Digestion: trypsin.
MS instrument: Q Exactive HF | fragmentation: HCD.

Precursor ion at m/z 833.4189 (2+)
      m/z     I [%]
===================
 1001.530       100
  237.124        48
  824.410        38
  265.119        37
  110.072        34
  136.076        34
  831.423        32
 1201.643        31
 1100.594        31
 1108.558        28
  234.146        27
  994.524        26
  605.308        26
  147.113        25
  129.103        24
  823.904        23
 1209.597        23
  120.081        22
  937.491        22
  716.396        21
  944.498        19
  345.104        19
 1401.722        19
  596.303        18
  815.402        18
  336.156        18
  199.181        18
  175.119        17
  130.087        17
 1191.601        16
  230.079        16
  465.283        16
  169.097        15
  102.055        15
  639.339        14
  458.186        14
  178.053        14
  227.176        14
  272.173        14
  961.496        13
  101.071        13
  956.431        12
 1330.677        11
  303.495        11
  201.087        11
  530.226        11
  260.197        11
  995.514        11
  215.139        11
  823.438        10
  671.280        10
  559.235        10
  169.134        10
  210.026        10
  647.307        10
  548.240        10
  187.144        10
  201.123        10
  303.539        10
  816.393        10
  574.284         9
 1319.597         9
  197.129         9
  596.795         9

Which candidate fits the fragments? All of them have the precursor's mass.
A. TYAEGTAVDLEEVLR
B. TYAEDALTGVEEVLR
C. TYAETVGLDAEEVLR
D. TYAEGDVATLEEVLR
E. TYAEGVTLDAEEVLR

C

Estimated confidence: 0.99
Peak identities: 175.119 (y1), 716.396 (y6), 831.423 (y7), 944.498 (y8), 1001.530 (y9), 1100.594 (y10), 1201.643 (y11), 1330.677 (y12), 1401.722 (y13), 265.119 (b2), 336.156 (b3), 548.240 (b5-H2O), 647.307 (b6-H2O), 237.124 (a2), 824.410 (parent-H2O++), 102.055 (immonium E), 136.076 (immonium Y)